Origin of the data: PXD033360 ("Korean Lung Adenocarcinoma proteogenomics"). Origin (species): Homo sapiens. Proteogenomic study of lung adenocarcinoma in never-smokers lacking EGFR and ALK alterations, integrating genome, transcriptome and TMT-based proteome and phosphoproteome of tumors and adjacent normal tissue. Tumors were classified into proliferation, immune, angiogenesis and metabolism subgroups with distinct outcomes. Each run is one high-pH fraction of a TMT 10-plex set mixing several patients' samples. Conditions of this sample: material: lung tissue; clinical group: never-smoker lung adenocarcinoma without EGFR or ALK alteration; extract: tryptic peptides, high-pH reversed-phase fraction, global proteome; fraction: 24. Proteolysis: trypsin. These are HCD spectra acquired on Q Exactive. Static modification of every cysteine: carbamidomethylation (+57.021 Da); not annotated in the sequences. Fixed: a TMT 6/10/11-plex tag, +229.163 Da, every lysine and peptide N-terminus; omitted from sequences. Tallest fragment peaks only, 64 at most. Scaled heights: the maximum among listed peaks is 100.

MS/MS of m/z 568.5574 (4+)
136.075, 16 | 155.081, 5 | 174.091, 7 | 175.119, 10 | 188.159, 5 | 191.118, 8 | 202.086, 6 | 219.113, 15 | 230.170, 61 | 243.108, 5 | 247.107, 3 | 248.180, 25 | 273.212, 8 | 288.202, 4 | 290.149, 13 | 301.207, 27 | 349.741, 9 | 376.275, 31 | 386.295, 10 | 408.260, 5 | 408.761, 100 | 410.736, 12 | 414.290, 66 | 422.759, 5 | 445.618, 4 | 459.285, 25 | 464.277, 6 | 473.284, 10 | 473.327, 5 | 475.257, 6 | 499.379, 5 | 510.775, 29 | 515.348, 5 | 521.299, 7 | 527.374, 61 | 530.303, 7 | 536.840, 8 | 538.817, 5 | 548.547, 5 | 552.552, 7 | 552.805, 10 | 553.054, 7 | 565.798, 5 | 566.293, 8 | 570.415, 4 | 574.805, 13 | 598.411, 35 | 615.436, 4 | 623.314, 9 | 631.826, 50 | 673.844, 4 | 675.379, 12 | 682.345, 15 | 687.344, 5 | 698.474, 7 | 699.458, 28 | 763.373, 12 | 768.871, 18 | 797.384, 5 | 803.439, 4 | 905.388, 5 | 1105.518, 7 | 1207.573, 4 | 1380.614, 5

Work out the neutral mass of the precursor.
The expression (m/z − 1.00728) × 4 evaluates to 2270.200 Da.

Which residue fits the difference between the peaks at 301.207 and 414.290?
A difference of 113.083 is observed; it matches leucine or isoleucine (L/I), residue mass 113.084.

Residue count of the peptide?
The peptide is 15 residues long.

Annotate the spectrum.
376.275 y_1, 410.736 y_4++, 475.257 y_5++, 510.775 y_6++, 574.805 y_7++, 631.826 y_8++, 682.345 y_9++, 301.207 b_1, 414.290 b_2, 527.374 b_3, 598.411 b_4, 515.348 y_2-NH3, 675.379 y_3-NH3, 803.439 y_4-NH3, 565.798 y_7-H2O++, 566.293 y_7-NH3++, 623.314 y_8-NH3++, 273.212 a_1, 386.295 a_2, 499.379 a_3, 570.415 a_4, 552.552 prec-CH4SO++++, 243.108 internal-NQ, 136.075 imm. Y, 230.170 intact tag, 552.805 prec-CH4SO++++ M+1, 553.054 prec-CH4SO++++ M+2

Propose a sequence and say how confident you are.
1. ALLAM(ox)YTNQAEQCRK, 0.99